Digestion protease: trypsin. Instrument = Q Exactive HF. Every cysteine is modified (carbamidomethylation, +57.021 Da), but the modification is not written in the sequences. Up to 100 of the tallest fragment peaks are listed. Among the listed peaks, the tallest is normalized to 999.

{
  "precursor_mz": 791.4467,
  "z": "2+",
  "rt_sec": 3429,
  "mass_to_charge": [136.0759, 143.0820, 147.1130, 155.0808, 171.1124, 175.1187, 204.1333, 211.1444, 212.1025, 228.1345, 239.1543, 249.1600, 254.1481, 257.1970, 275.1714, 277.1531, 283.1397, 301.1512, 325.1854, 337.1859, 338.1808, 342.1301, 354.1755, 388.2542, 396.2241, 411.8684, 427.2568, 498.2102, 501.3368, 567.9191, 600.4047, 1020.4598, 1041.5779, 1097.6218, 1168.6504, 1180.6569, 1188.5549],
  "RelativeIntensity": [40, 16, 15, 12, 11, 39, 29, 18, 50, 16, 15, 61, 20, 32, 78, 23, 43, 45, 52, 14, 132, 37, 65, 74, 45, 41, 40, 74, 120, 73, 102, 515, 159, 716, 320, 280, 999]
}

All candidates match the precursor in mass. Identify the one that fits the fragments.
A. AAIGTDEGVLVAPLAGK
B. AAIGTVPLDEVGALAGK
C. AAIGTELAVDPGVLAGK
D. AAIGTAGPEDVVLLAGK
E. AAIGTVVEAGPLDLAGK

Answer: D
Count the b and y ions that match: 6 for A, 6 for B, 6 for C, 9 for D and 6 for E.

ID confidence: 99%
Assigned peaks: y11 = 1097.62; y12 = 1168.65; y5 = 501.34; y6 = 600.40; y3 = 275.17; y4 = 388.25; b5-H2O = 396.22; internal DVVL = 427.26; internal PED = 342.13; y2 = 204.13; b2 = 143.08; y1 = 147.11